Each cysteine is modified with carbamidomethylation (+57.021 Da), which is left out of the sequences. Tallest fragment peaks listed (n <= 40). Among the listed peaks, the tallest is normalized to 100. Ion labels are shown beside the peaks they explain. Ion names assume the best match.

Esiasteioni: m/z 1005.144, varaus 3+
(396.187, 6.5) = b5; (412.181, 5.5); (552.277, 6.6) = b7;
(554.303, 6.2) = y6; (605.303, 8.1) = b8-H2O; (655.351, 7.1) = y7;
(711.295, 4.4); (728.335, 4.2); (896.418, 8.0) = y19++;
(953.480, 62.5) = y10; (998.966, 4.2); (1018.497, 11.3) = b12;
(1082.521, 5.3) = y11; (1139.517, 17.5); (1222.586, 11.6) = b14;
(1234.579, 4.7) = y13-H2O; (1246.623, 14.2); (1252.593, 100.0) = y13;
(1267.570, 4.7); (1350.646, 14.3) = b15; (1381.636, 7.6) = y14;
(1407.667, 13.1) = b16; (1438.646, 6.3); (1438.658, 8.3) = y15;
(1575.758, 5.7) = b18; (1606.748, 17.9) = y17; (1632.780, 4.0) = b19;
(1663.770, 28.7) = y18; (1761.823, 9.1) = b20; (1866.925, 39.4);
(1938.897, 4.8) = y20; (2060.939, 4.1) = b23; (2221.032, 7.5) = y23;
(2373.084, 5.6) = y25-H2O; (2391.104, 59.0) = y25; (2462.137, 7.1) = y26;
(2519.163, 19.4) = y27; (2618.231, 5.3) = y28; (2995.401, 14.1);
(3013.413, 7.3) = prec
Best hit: GPP[+15.9949]GAVGAP[+15.9949]GPQGFQGPAGEP[+15.9949]GEP[+15.9949]GQTGPAGPR
Reliability: likely, 65%
Alternatives: something else (long shot, 35%)
Observed mass: 3012.410 Da

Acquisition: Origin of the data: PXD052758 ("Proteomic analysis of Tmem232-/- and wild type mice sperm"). The sample analysed here came from Mus musculus. Sample conditions: material: sperm from caudal epididymis; time: 8 weeks old; multiplexed genotypes: Tmem232 knockout and wild type. Proteolysis: trypsin. The peptides were measured on timsTOF Pro. Fragment peaks have been charge-reduced to 1+ wherever their charge could be determined.